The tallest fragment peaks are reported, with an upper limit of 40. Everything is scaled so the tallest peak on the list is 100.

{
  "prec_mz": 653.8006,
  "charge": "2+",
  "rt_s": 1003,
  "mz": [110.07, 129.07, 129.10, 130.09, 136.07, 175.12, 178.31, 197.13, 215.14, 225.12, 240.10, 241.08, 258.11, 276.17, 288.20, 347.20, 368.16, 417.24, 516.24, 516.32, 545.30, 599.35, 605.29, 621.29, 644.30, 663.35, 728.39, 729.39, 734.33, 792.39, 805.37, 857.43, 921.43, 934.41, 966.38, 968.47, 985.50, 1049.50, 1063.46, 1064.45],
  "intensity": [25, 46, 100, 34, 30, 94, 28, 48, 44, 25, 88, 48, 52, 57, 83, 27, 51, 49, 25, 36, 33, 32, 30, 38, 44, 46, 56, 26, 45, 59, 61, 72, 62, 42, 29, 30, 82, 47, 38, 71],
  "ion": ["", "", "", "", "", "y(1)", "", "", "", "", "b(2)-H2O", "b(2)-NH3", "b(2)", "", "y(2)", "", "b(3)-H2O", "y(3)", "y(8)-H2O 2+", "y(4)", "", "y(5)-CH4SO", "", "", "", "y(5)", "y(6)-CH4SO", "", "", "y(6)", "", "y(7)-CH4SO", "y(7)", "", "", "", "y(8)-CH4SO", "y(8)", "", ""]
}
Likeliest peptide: EQQEEM(ox)VELR (99%)
PTMs: oxidation on M6
Monoisotopic mass: 1305.5871 Da
Precursor mass error: -0.3 ppm
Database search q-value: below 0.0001
From protein: Kinesin-like protein KIF7 (Kif7, B7ZNG0)
Taxon: Mus musculus
Measured neutral mass: 1305.587 Da
Order taken from the database: E1-Q2

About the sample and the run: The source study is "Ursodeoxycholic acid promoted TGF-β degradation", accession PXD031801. The sample was taken from Mus musculus. Proteins were digested with trypsin. The mass spectrometer used was Orbitrap Fusion Lumos, with HCD as the fragmentation method.